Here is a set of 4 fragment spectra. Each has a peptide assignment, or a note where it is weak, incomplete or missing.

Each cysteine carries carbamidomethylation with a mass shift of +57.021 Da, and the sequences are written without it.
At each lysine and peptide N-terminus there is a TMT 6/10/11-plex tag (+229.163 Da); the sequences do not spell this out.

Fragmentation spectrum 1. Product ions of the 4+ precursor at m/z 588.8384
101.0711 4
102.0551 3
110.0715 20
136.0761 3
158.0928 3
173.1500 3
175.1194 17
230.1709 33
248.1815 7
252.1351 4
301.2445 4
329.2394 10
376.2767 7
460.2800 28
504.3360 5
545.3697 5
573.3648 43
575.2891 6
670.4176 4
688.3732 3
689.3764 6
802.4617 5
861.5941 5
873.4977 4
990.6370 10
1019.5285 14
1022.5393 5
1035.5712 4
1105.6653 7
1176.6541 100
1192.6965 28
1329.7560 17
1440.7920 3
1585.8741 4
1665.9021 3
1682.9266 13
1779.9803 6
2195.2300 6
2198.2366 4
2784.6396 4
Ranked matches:
* VMLPPGAQHSDEKGAK (0.99)
Elemental formula: C95[13C]12H177N24[15N]3O29S | Mass error: +0.2 ppm | Bonds covered: 12 of 15
Fragment annotation:
376.2767 → y1
504.3360 → y3
861.5941 → y4
990.6370 → y5
1105.6653 → y6
1192.6965 → y7
1329.7560 → y8
1585.8741 → y11
1682.9266 → y12
1779.9803 → y13
329.2394 → b1
460.2800 → b2
573.3648 → b3
670.4176 → b4
1440.7920 → y9-17
1665.9021 → y12-17
301.2445 → a1
545.3697 → a3
252.1351 → int PPG
101.0711 → immonium Q
102.0551 → immonium E
110.0715 → immonium H
230.1709 → intact tag

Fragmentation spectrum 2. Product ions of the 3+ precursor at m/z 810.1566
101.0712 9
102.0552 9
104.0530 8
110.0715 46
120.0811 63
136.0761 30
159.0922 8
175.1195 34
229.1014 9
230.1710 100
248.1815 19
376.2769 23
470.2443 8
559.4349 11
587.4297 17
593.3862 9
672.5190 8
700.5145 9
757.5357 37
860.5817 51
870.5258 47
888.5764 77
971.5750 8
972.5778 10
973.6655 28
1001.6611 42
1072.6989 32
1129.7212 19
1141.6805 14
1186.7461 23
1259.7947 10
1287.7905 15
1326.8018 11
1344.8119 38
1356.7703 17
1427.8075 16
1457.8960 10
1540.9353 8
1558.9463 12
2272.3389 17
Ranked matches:
* KLGMIAGGTGITPMLQLIR (0.99)
Elemental formula: C103[13C]8H196N26[15N]2O27S2 | Mass error: +0.2 ppm | Bonds covered: 13 of 18
Fragment annotation:
175.1195 → y1
870.5258 → y7
971.5750 → y8
1141.6805 → y10
1356.7703 → y13
1427.8075 → y14
587.4297 → b1
700.5145 → b2
757.5357 → b3
888.5764 → b4
1001.6611 → b5
1072.6989 → b6
1129.7212 → b7
1186.7461 → b8
1287.7905 → b9
1344.8119 → b10
1457.8960 → b11
1558.9463 → b12
1326.8018 → b10-18
1540.9353 → b12-18
559.4349 → a1
672.5190 → a2
860.5817 → a4
973.6655 → a5
1259.7947 → a9
229.1014 → int PM
470.2443 → int PMLQ
101.0712 → immonium Q
104.0530 → immonium M
230.1710 → intact tag

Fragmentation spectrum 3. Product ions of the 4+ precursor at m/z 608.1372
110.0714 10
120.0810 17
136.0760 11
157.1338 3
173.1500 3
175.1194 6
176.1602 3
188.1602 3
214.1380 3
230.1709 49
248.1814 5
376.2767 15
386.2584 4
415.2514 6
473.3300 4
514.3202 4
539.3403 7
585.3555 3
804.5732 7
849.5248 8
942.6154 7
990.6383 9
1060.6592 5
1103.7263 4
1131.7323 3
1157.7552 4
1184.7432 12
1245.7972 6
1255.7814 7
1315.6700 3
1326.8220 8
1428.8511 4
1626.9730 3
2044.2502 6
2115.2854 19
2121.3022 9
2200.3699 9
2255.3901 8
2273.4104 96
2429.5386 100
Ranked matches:
* GQVAKLEAALGEAKK (0.99)
Elemental formula: C98[13C]16H197N23[15N]4O29 | Mass error: +0.3 ppm | Bonds covered: 10 of 14
Fragment annotation:
376.2767 → y1
804.5732 → y3
990.6383 → y5
1103.7263 → y6
1245.7972 → y8
415.2514 → b2
514.3202 → b3
585.3555 → b4
942.6154 → b5
1184.7432 → b7
1255.7814 → b8
1326.8220 → b9
2429.5386 → precursor
230.1709 → intact tag

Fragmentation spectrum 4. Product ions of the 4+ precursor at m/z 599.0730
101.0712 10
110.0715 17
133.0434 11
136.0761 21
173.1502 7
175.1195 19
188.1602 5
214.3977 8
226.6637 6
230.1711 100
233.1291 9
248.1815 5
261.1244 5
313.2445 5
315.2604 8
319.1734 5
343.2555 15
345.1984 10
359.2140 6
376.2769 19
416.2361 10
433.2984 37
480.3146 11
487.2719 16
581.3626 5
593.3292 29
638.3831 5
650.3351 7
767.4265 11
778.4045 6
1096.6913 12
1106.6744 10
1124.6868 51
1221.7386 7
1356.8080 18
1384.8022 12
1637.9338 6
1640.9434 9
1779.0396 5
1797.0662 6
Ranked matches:
* IHTGEKPYACGQCGK (0.75)
* IHTGEKPYGCAQCGK (0.25)
Fragment annotation (best match):
376.2769 → y1
433.2984 → y2
593.3292 → y3
778.4045 → y5
343.2555 → b1
480.3146 → b2
581.3626 → b3
638.3831 → b4
767.4265 → b5
1124.6868 → b6
1221.7386 → b7
1384.8022 → b8
1106.6744 → b6-18
315.2604 → a1
1096.6913 → a6
1356.8080 → a8
233.1291 → int PY-28
261.1244 → int PY
101.0712 → immonium Q
110.0715 → immonium H
133.0434 → immonium C(cam)
136.0761 → immonium Y
230.1711 → intact tag

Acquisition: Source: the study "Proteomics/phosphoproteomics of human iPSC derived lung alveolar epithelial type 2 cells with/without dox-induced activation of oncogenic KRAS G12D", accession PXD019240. Species of origin: Homo sapiens. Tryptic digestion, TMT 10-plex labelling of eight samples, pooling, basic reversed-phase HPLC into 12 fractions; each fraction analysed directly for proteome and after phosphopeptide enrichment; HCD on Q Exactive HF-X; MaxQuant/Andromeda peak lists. The protease used was trypsin. The mass spectrometer used for acquisition was Q Exactive HF-X. Fragment peaks have been charge-reduced to 1+ wherever their charge could be determined.